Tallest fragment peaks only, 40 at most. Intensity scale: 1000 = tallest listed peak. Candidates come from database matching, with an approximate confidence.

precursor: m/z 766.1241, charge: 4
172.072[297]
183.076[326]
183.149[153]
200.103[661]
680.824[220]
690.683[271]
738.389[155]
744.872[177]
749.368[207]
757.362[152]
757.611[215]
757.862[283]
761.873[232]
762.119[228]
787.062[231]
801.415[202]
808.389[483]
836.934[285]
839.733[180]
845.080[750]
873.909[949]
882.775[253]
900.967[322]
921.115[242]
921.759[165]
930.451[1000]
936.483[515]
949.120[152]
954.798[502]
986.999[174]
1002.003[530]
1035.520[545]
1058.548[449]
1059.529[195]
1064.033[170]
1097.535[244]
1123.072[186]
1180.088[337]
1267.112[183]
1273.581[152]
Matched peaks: {"y12++": 680.824, "y13++": 744.872, "y14++": 801.415, "y15++": 836.934, "y16++": 900.967, "y17++": 936.483, "y18++": 1002.003, "y19++": 1058.548, "y20++": 1123.072, "y21++": 1180.088, "y21+++": 787.062, "y22++": 1267.112, "y22+++": 845.080, "y23+++": 882.775, "y24+++": 921.115, "y25+++": 954.798, "b2": 200.103, "b2-NH3": 183.076, "p-NH3++++": 761.873, "p-NH3++++ isotope": 762.119}
Candidates, best first:
* AQTDLC(pam)NELMAQALKAQEEGRTEEVGR 90%
Elemental formula: C124H209N39O47S2
Precursor mass error: +2.2 ppm
Matched intensity: 53%
Cleavages seen: 14 of 26
Organism: Akkermansia muciniphila
Measured neutral mass: 3060.467 Da
Order taken from the database: A1-Q2, A16-R27

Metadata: Sample species: Akkermansia muciniphila ATCC BAA-835. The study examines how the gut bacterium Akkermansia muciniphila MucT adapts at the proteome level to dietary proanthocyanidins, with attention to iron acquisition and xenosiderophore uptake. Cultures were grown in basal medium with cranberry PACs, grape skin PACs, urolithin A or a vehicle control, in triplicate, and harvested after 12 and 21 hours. The protease here was trypsin. Instrument: Orbitrap Exploris 480 (fragmentation by HCD).